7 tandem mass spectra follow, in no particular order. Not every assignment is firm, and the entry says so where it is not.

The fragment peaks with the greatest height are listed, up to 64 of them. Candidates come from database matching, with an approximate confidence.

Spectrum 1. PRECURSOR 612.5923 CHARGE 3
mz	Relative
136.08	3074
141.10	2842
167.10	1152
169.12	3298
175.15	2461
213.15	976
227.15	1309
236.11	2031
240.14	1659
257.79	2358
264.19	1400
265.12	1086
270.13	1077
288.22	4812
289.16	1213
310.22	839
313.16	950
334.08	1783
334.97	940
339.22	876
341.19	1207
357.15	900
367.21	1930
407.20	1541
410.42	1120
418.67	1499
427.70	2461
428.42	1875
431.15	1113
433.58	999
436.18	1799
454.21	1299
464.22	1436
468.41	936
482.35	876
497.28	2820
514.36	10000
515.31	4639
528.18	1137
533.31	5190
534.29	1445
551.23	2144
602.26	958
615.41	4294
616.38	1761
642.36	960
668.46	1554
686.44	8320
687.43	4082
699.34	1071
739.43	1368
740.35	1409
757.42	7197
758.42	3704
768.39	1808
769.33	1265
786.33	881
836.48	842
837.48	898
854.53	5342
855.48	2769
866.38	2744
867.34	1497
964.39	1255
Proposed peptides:
#1 S[Phospho]PS[Phospho]PPPDGSPAATPEIR	fairly high
Assigned peaks:
175.15,y(1)
288.22,y(2)
514.36,y(4)
257.79,y(4)(2+)
615.41,y(5)
686.44,y(6)
757.42,y(7)
854.53,y(8)
427.70,y(8)(2+)
497.28,y(4)-NH3
668.46,y(6)-H2O
739.43,y(7)-H2O
837.48,y(8)-NH3
167.10,b(2)-H3PO4
334.08,b(3)-H3PO4
431.15,b(4)-H3PO4
528.18,b(5)-H3PO4
740.35,b(7)-H3PO4
602.26,b(12)-H2O(2+)
515.31,y(4) iso1
616.38,y(5) iso1
687.43,y(6) iso1
758.42,y(7) iso1
855.48,y(8) iso1

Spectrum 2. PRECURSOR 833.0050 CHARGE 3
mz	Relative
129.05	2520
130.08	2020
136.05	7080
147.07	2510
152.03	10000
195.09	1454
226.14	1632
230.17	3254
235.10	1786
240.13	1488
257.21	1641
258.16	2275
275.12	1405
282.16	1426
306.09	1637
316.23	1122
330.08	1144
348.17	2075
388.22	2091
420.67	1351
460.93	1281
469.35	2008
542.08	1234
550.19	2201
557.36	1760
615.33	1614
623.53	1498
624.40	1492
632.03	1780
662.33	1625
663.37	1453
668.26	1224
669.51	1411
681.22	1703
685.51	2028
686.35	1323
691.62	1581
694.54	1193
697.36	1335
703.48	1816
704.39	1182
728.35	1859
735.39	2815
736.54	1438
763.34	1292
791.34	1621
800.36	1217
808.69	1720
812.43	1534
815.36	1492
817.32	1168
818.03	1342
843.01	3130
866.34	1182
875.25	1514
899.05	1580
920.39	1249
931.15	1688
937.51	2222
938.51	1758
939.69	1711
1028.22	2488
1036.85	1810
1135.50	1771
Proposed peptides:
#1 TQS[Phospho]S[Phospho]GQDGRPQEEPHAEDLQK	medium
#2 T[Phospho]QSS[Phospho]GQDGRPQEEPHAEDLQK	very low
#3 T[Phospho]QS[Phospho]SGQDGRPQEEPHAEDLQK	very low
Localization is not certain.
Assigned peaks, taking the likeliest candidate:
147.07,y(1)
275.12,y(2)
388.22,y(3)
703.48,y(6)
420.67,y(7)(2+)
937.51,y(8)
469.35,y(8)(2+)
662.33,y(11)(2+)
817.32,y(14)(2+)
875.25,y(15)(2+)
230.17,b(2)
257.21,y(2)-H2O
258.16,y(2)-NH3
615.33,y(5)-NH3
800.36,p-H3PO4(3+)

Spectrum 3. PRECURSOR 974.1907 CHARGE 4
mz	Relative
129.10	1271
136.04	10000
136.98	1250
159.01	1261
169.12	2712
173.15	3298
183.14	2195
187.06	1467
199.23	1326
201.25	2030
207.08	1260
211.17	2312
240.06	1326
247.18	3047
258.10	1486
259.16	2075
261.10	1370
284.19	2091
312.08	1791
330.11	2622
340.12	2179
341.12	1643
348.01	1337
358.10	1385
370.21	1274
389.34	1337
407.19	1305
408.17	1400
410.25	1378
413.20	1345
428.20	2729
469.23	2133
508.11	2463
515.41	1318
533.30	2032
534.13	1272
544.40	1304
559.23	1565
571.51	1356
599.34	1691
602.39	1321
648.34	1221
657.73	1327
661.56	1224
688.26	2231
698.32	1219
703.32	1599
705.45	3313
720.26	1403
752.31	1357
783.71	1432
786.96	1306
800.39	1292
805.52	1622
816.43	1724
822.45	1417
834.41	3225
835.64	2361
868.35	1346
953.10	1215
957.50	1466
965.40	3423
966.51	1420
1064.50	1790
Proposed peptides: no peptide assigned

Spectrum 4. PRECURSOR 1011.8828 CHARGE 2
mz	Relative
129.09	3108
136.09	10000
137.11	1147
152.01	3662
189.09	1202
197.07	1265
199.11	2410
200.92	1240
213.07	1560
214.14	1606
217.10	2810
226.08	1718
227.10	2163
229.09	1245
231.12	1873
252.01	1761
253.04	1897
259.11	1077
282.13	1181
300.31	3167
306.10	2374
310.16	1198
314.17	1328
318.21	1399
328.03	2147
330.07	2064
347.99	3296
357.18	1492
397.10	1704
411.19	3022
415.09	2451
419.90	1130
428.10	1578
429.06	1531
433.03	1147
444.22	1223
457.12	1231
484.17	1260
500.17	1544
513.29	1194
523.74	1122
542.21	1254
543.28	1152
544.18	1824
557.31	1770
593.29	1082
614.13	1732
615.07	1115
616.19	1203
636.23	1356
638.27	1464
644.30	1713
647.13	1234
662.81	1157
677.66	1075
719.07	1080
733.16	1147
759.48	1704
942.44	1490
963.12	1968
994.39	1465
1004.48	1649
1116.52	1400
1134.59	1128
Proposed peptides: no confident match

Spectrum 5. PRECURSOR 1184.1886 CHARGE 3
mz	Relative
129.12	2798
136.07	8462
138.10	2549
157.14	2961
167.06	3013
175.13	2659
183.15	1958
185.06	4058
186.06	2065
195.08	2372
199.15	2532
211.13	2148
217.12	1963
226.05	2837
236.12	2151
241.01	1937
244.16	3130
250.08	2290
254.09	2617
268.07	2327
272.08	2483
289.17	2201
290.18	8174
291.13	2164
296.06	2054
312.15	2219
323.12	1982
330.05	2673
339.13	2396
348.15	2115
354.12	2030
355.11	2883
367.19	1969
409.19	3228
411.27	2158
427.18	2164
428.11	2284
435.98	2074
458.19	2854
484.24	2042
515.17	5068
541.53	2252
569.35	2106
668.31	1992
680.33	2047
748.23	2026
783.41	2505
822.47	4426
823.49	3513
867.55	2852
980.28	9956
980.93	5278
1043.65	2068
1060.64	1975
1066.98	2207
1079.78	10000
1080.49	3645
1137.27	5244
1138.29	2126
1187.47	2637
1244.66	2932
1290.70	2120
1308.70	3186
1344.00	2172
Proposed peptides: none found

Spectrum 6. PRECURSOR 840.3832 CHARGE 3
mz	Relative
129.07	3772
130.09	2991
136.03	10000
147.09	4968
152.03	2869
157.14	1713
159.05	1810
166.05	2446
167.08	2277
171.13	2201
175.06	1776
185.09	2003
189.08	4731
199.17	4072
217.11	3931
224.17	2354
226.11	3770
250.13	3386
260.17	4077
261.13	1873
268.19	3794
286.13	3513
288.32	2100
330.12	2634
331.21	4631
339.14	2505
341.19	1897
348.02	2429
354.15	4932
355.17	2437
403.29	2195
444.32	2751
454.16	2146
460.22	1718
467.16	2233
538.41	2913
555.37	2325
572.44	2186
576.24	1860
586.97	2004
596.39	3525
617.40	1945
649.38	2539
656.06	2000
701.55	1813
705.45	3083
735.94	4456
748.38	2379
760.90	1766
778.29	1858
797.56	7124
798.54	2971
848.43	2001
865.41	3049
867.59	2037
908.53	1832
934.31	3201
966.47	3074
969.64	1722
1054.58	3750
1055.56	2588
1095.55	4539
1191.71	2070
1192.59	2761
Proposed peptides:
#1 SES[Phospho]PTADSDASSLHEQPQQIAIK	medium
#2 SESPTADSDASS[Phospho]LHEQPQQIAIK	very low
Localization is not certain.
Assigned peaks, taking the likeliest candidate:
147.09,y(1)
260.17,y(2)
331.21,y(3)
444.32,y(4)
572.44,y(5)
797.56,y(7)
1054.58,y(9)
1191.71,y(10)
596.39,y(10)(2+)
934.31,y(17)(2+)
969.64,y(18)(2+)
217.11,b(2)
129.07,y(1)-H2O
908.53,y(8)-NH3
867.59,y(16)-H2O(2+)
286.13,b(3)-H3PO4
189.08,a(2)
798.54,y(7) iso1
1055.56,y(9) iso1

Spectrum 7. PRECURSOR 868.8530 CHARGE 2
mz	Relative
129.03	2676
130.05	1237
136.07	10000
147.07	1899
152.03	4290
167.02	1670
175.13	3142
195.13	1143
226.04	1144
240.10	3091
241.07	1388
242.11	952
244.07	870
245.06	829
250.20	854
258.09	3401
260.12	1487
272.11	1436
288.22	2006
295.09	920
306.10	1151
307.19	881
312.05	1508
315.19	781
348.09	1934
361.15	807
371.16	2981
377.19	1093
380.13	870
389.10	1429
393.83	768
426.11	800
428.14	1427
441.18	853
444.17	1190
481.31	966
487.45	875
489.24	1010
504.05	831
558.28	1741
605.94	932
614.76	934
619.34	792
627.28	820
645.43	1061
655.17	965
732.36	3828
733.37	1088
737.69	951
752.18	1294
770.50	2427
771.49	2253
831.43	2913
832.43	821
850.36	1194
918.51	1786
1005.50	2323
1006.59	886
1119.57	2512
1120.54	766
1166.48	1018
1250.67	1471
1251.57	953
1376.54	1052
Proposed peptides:
#1 EQMMNSSVSSGSGS[Phospho]LR	low
#2 EQMMNSSVSSGS[Phospho]GSLR	very low
#3 EQMMNSSVSS[Phospho]GSGSLR	very low
Localization is not certain.
Assigned peaks, taking the likeliest candidate:
175.13,y(1)
288.22,y(2)
258.09,b(2)
389.10,b(3)
558.28,y(6)-H3PO4
645.43,y(7)-H3PO4
732.36,y(8)-H3PO4
831.43,y(9)-H3PO4
918.51,y(10)-H3PO4
1005.50,y(11)-H3PO4
1119.57,y(12)-H3PO4
1250.67,y(13)-H3PO4
240.10,b(2)-H2O
371.16,b(3)-H2O
361.15,a(3)
733.37,y(8)-H3PO4 iso1
832.43,y(9)-H3PO4 iso1
1006.59,y(11)-H3PO4 iso1
1251.57,y(13)-H3PO4 iso1

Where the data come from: Origin (species): Mus musculus. Acquired on Orbitrap Fusion Lumos. Fragments were measured at unit resolution, so match them within 0.5 m/z.